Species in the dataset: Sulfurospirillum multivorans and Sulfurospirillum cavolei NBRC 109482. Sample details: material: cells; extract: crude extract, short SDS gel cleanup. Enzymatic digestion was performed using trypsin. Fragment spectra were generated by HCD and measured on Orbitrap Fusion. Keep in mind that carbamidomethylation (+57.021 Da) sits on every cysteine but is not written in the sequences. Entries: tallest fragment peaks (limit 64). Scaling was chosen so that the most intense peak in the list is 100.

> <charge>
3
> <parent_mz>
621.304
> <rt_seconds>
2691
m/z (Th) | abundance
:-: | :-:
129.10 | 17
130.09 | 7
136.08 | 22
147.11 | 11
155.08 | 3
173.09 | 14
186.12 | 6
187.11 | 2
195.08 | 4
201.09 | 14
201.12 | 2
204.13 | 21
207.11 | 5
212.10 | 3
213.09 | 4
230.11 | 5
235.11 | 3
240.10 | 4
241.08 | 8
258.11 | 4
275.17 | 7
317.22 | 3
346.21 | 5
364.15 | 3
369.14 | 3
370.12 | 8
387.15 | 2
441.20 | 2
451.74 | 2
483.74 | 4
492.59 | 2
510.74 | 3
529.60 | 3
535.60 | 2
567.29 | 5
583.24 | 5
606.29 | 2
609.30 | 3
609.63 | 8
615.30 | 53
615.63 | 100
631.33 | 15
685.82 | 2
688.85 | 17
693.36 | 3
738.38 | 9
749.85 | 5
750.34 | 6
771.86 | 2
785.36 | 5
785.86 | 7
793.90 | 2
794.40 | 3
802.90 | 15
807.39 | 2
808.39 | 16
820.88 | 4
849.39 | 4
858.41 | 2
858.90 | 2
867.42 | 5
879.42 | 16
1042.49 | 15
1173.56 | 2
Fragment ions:
| m/z | ion |
|---|---|
| 147.11 | y1 |
| 204.13 | y2 |
| 275.17 | y3 |
| 346.21 | y4 |
| 606.29 | y6 |
| 510.74 | y9++ |
| 567.29 | y10++ |
| 631.33 | y11++ |
| 688.85 | y12++ |
| 738.38 | y13++ |
| 492.59 | y13+++ |
| 802.90 | y14++ |
| 535.60 | y14+++ |
| 867.42 | y15++ |
| 258.11 | b2 |
| 387.15 | b3 |
| 858.41 | b15++ |
| 129.10 | y1-H2O |
| 130.09 | y1-NH3 |
| 186.12 | y2-H2O |
| 187.11 | y2-NH3 |
| 793.90 | y14-H2O++ |
| 240.10 | b2-H2O |
| 241.08 | b2-NH3 |
| 369.14 | b3-H2O |
| 370.12 | b3-NH3 |
| 583.24 | b5-H2O |
| 685.82 | b11-NH3++ |
| 749.85 | b12-H2O++ |
| 750.34 | b12-NH3++ |
| 785.36 | b13-H2O++ |
| 785.86 | b13-NH3++ |
| 820.88 | b14-H2O++ |
| 849.39 | b15-H2O++ |
| 230.11 | a2 |
| 615.30 | precursor-H2O+++ |
| 615.63 | precursor-NH3+++ |
| 173.09 | internal EA-CO |
| 201.09 | internal EA |
| 794.40 | y14-H2O++ iso1 |
Hits:
- QEEVDKLREEMEAAGK: firm
Modified residues: none
Formula: C76H128N22O30S
Calculated mass: 1860.8887 Da
Bond coverage: 12 of 15
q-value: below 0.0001
Taxon: Sulfurospirillum multivorans
Observed mass: 1860.890 Da